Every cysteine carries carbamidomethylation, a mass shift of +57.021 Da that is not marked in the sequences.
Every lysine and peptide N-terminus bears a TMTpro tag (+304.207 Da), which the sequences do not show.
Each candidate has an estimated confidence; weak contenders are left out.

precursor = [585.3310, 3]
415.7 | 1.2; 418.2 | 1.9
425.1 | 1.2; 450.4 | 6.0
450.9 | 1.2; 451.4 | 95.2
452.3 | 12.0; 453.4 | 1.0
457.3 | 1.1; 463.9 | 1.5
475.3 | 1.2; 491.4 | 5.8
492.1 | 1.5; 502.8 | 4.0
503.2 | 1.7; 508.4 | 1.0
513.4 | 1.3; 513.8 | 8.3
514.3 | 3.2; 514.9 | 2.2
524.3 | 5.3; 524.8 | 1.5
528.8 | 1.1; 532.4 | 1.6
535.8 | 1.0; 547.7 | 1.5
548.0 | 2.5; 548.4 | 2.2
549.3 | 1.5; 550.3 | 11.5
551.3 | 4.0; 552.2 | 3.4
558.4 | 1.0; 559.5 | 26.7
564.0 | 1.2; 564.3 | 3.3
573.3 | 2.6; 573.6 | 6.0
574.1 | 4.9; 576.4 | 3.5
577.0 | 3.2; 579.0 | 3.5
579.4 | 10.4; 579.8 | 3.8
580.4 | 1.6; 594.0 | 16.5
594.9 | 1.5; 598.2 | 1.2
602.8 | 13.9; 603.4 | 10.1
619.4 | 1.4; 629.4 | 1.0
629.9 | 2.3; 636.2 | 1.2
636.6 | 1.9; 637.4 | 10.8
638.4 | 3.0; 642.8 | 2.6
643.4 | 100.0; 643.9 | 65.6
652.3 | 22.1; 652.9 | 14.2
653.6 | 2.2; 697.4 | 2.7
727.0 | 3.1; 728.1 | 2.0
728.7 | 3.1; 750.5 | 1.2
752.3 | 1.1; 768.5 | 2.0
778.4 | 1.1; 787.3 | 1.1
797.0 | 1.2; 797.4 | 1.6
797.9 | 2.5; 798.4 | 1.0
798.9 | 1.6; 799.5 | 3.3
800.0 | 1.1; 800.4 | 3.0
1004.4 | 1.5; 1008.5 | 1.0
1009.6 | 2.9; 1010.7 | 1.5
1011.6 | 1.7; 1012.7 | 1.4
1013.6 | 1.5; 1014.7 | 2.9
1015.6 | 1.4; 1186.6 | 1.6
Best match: FTYAGCLSVK
How sure: confident, 98%
Could also be: none found
Modifications: only the fixed ones | Calculated monoisotopic mass: 1752.9730 Da | Error: -1.0 ppm | Explained intensity: 37% | Cleavages seen: 4 of 9 | Source protein: CCN family member 1 (CCN1, O00622) | Location: 298-307 | Observed mass: 1752.971 Da
Assigned peaks: 451.4 is y1 +K | 550.3 is y2 +V | 637.4 is y3 +S | 502.8 is b6 2+ | 559.5 is b7 2+ +L | 602.8 is b8 2+ +S | 594.0 is b8-H2O 2+ | 652.3 is b9 2+ or y9 2+ | 579.4 is precursor-H2O 3+ | 551.3 is y2 isotope | 638.4 is y3 isotope

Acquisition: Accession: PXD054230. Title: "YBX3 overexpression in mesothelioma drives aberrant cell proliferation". Taxon: Homo sapiens. The sample: material: cultured cells; mixed conditions: mesothelioma patient-derived cell lines 7T, 8T, 13T and healthy primary control cells. Digestion protease: trypsin. Fragment spectra were generated by CID and measured on Orbitrap Fusion Lumos. Fragments were measured at unit resolution, so match them within 0.5 m/z.